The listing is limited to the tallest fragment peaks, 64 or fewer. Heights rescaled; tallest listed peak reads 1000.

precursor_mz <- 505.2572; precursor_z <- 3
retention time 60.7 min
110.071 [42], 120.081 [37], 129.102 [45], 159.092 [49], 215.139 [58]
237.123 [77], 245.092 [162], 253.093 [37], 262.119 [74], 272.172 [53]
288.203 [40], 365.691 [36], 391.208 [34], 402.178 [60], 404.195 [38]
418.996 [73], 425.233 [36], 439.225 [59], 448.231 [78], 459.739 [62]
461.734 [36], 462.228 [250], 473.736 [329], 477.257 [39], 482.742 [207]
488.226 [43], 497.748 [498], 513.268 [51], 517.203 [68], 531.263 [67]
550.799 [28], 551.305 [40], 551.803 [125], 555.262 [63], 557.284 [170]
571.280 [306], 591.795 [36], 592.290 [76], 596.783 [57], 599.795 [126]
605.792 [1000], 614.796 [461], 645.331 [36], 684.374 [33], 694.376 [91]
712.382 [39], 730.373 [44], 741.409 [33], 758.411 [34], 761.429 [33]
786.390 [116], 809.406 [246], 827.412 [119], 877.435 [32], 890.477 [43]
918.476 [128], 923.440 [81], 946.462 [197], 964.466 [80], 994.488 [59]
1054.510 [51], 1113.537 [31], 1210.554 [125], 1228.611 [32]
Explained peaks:
- b3, 402.18
- b4, 517.20
- b6, 786.39
- b7²⁺, 462.23
- b8, 994.49
- b8²⁺, 497.75
- b9²⁺, 571.28
- b10²⁺, 614.80
- b10-H2O²⁺, 605.79
- a2, 237.12
- HD internal, 253.09
- imm(H), 110.07
- imm(F), 120.08
What it could be:
1. TYHDLRHAFSPVA - firm, 99%
Formula: C69H100N20O19
Theoretical neutral mass: 1512.7474 Da
Precursor mass error: +1.6 ppm
Explained intensity: 44%
Bond coverage: 7 of 12
Protein's organism: Mus musculus
Precursor neutral mass: 1512.750 Da

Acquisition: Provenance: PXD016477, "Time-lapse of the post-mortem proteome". Species sampled: Mus musculus. Sample conditions: strain: CBB6F1; material: mandible (dentary); genotype: wild type; treatment: post-mortem at 21 °C; time: 24 h post-mortem. Proteolytic enzyme: trypsin. Instrument used: Q Exactive.